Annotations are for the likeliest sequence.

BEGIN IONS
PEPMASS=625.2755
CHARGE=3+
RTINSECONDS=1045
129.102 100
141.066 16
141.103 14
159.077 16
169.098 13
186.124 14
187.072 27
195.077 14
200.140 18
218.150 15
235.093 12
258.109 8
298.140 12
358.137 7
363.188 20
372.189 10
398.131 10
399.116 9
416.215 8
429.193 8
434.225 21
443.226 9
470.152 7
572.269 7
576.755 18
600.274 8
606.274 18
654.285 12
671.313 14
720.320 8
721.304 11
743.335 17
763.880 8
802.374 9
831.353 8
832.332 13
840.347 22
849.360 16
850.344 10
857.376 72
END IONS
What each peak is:
235.093  y2
363.188  y3
434.225  y4
606.274  y6
720.320  y7
849.360  y8
187.072  b2
258.109  b3
443.226  b5
572.269  b6
743.335  b8
857.376  b9
429.193  b9++
416.215  y4-H2O
831.353  y8-H2O
832.332  y8-NH3
840.347  b9-NH3
654.285  b14-H2O++
159.077  a2
141.103  internal PA-CO
169.098  internal PA
186.124  internal GK
200.140  internal AK
298.140  internal PAE
358.137  internal NGDA
372.189  internal DAGK
Ranking:
#1 ADAGKEGNNPAENGDAKTD, near certain, 99%
Error: -2.1 ppm | Cleavages seen: 12 of 18 | Source protein: Non-histone chromosomal protein HMG-17 (HMGN2, P05204) | Stretches of unproven order: A1-D2, G4-K5, G7-N8, P10-A11, G14-D15, T18-D19

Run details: This sample is of Homo sapiens origin. The sample: clinical group: histologically normal; time: fetal; material: heart; extract: basic reversed-phase peptide fractionation; method: basic reversed-phase fractionation, LTQ Orbitrap Elite; fraction: 18. Fragmentation type: HCD.